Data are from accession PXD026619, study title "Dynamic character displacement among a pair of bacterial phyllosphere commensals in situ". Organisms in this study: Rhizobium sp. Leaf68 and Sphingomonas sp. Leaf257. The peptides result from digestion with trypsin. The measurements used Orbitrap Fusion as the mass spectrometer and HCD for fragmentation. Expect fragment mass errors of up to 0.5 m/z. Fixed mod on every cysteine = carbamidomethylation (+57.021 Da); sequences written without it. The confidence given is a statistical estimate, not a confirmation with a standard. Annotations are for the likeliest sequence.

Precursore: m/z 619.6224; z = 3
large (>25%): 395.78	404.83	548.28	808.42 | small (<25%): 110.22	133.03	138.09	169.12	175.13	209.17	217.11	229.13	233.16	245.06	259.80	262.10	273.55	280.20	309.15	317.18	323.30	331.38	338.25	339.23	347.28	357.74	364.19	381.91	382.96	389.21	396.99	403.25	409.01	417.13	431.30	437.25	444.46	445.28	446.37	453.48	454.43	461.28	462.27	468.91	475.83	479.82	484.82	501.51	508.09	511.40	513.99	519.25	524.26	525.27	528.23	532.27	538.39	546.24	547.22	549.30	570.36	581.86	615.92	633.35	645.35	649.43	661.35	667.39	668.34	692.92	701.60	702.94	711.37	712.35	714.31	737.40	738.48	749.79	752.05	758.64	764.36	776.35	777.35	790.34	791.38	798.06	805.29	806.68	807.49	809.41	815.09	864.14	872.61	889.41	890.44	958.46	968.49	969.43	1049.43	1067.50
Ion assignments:
| m/z | ion |
|---|---|
| 175.13 | y1 |
| 347.28 | y3 |
| 461.28 | y4 |
| 548.28 | y5 |
| 711.37 | y6 |
| 808.42 | y7 |
| 404.83 | y7^2 |
| 968.49 | y8 |
| 484.82 | y8^2 |
| 1067.50 | y9 |
| 667.39 | y11^2 |
| 702.94 | y12^2 |
| 738.48 | y13^2 |
| 538.39 | y14^3 |
| 872.61 | y15^2 |
| 245.06 | b2 |
| 524.26 | b5 |
| 661.35 | b6 |
| 331.38 | b6^2 |
| 790.34 | b7 |
| 395.78 | b7^2 |
| 889.41 | b8 |
| 1049.43 | b9 |
| 364.19 | b3-H2O |
| 217.11 | a2 |
| 445.28 | b8^2 or y11^3 |
| 525.27 | b9^2 or y9-H2O^2 |
| 462.27 | y4 M+1 |
| 549.30 | y5 M+1 |
| 712.35 | y6 M+1 |
| 809.41 | y7 M+1 |
| 890.44 | b8 M+1 |
| 969.43 | y8 M+1 |
Ranked matches:
1. LMHAAHQ(deam)VCPYSNATR (confidence 98%)
Modifications: deamidation on Q7; Calculated mass: 1855.8458 Da; Share of listed intensity explained: 53%; Measured neutral mass: 1855.845 Da